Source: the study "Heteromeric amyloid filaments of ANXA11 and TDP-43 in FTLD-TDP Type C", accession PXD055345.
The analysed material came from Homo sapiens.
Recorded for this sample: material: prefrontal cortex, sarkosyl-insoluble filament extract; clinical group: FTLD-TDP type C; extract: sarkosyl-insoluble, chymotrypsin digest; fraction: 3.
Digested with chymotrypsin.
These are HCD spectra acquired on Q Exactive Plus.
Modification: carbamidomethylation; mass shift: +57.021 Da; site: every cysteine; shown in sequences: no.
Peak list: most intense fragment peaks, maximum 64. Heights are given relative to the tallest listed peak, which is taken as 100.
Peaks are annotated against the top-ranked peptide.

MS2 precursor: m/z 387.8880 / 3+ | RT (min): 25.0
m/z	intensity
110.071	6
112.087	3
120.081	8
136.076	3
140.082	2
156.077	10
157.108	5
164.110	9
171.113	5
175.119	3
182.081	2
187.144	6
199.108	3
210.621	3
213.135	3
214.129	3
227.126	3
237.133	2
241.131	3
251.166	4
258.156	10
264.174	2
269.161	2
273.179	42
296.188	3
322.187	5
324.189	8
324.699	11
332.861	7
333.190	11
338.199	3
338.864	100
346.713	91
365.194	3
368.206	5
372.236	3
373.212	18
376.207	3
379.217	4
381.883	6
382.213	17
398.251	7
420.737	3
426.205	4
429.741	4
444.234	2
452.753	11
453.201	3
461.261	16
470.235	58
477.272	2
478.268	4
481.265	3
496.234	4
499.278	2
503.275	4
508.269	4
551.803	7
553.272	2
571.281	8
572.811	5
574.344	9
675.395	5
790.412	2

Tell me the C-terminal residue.
F = phenylalanine.

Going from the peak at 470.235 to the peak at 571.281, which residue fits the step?
The peaks are 101.046 apart, matching threonine (T) with residue mass 101.048.

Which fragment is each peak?
322.187 y2 +RF | 296.188 y4²⁺ +IR | 346.713 y5²⁺ +T | 452.753 y7²⁺ +PD | 503.275 y8²⁺ +T | 258.156 b2 +RT | 470.235 b4 +PD | 571.281 b5 +T | 420.737 b7²⁺ +IR | 461.261 y3-NH3 | 574.344 y4-NH3 | 675.395 y5-NH3 | 338.199 y5-NH3²⁺ | 790.412 y6-NH3 | 241.131 b2-NH3 | 553.272 b5-H2O | 381.883 parent-H2O³⁺ | 382.213 parent-NH3³⁺ | 171.113 internal TP-CO | 199.108 internal TP | 112.087 imm R-NH3 | 120.081 imm F

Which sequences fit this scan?
RTPDTIRRF
Probability correct: 0.99

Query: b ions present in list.
b2, b4, b5 and b7.

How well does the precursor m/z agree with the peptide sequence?
Compared with the calculated m/z (387.8878), the error amounts to +0.6 ppm.

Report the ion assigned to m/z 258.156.
m/z 258.156: b2, the first 2 residues (RT), charge 1+.